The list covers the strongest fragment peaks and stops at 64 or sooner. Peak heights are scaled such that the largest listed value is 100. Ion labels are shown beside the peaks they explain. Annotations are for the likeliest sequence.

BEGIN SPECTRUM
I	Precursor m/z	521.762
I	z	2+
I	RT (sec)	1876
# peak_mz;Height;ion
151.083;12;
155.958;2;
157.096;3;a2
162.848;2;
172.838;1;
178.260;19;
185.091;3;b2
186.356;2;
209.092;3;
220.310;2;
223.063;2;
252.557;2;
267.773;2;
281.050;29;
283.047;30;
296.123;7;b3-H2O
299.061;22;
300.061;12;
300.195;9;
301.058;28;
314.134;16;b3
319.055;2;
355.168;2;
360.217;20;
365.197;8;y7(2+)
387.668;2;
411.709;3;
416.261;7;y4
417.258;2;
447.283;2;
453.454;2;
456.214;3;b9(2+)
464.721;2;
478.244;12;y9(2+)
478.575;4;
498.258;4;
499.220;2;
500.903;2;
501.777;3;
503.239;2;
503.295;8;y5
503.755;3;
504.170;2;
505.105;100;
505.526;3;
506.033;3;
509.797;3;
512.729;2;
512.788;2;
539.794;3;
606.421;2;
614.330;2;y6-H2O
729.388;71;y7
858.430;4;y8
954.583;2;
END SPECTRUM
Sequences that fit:
#1 SPEPESGRAL (confident, 99%)
Elemental formula: C43H71N13O17; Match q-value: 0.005; Taxon: Homo sapiens

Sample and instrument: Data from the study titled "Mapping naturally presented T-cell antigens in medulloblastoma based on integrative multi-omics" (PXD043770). The sample analysed here came from Homo sapiens. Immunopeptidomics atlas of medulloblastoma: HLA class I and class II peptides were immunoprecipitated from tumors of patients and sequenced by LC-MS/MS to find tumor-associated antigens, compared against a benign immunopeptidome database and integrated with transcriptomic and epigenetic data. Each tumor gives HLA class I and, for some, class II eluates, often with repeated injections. A protease was not used on the sample before the peptides were measured. Spectra were acquired by CID fragmentation; the instrument was Orbitrap Fusion Lumos.